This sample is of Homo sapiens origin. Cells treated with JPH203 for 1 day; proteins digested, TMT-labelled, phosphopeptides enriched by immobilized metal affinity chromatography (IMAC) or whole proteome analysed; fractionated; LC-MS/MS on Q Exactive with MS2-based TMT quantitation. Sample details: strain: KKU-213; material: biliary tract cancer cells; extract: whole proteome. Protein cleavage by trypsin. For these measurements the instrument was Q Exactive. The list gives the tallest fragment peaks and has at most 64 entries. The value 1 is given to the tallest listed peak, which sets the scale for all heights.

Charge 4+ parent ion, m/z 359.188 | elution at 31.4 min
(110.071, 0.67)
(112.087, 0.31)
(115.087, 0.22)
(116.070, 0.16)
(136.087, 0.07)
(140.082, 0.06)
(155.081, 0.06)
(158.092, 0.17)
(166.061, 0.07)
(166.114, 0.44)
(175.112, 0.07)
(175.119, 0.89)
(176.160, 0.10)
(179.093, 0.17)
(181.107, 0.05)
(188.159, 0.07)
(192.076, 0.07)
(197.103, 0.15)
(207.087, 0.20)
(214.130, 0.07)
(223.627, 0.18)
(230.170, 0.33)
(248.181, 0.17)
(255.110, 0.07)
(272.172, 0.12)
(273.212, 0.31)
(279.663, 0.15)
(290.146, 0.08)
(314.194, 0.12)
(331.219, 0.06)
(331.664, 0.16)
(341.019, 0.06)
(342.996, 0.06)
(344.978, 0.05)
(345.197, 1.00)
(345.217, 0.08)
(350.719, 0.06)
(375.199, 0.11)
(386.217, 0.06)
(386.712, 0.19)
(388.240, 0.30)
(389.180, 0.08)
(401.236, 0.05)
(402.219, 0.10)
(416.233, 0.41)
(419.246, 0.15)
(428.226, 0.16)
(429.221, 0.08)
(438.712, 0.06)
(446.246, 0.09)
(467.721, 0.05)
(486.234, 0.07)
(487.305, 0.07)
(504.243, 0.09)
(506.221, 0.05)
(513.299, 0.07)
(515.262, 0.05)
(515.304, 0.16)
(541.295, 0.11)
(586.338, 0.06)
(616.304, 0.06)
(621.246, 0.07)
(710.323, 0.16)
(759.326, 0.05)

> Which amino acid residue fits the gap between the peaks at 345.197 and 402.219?
Taking the difference yields 57.022, in agreement with glycine (G), residue mass 57.021.

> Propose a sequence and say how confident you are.
#1 [TMT6plex]-N[Deamidated]GRVDSEDRR, 99%

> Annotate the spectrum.
- 345.197: b1
- 175.119: y1
- 166.114: y2++
- 230.170: tag ion
- 112.087: imm R-NH3
- 386.712: b5++
- 223.627: y3++
- 158.092: y1-NH3
- 331.664: y5++
- 428.226: internal GRVD
- 279.663: b3++
- 314.194: y2-NH3
- 541.295: b3-NH3
- 402.219: b2
- 446.246: y3
- 429.221: y3-NH3
- 389.180: y6++
- 486.234: b7-NH3++
- 331.219: y2
- 438.712: y7++

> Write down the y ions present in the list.
y1, y2, y3, y5, y6 and y7.